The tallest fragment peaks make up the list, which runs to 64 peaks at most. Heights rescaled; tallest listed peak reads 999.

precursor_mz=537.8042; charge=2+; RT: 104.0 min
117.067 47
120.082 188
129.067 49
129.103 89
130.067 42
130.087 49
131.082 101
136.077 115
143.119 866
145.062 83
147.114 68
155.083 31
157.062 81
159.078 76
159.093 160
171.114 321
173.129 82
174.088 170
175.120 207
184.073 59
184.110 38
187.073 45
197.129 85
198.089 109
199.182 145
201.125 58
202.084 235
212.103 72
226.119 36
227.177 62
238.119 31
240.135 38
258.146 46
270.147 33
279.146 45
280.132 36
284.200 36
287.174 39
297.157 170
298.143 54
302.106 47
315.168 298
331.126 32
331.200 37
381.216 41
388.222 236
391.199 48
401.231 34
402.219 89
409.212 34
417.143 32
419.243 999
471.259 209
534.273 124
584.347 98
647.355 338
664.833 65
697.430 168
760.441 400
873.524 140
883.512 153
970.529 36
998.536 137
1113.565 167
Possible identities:
- NSLLLDPFR: 0.99
Chemical formula: C49H79N13O14; Theoretical neutral mass: 1073.5869 Da; Error: +6.4 ppm; Cleavages seen: 6 of 8; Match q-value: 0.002; Neutral mass: 1073.594 Da; Cleavage: one end was not made by the enzyme; Order taken from the database: N1-S2, P7-F8
Annotation: 120.08 = Imm-F, 173.13 = internal SL-CO, 174.09 = a2, 175.12 = y1, 184.07 = b2-H2O, 199.18 = internal LL-CO, 201.13 = internal SL, 202.08 = b2, 227.18 = internal LL, 287.17 = a3, 297.16 = b3-H2O, 298.14 = b3-NH3, 315.17 = b3, 401.23 = y3-H2O, 402.22 = y3-NH3, 419.24 = y3, 534.27 = y4, 647.36 = y5, 760.44 = y6, 873.52 = y7

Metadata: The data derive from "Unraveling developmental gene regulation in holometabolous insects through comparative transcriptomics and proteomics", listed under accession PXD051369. Source species: Bombyx mori. The sample: material: whole animal; time: egg, freshly laid (white); stage: egg. Digest: trypsin. The instrument in this experiment was Orbitrap Exploris 480; ions were fragmented by HCD.